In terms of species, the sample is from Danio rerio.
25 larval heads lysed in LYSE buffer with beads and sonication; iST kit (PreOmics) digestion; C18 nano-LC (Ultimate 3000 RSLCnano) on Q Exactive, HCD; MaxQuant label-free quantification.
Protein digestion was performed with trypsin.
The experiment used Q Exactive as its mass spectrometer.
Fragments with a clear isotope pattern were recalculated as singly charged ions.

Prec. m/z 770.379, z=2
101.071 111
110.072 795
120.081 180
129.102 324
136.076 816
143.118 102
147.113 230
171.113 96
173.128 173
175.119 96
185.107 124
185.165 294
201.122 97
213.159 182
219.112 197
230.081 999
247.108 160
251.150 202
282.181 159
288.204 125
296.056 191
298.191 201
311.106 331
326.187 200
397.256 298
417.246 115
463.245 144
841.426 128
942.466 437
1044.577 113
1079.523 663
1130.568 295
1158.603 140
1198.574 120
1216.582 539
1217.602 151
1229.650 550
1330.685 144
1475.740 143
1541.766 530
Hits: {"YM(+15.99)ADYQELLHIK": "very likely, 90%"}
Modifications: oxidation on M2
Formula: C70H106N16O21S
Matched intensity: 33%
Bonds covered: 3 of 11
Observed mass: 1538.743 Da
Order not fixed by the main ion series: Y1-M2, A3-L9, H10-I11
Peaks accounted for:
147.11  y1
397.26  y3
1229.65  y10
311.11  b2
129.10  y1-H2O
247.11  b2-CH4SO
101.07  imm Q
110.07  imm H
136.08  imm Y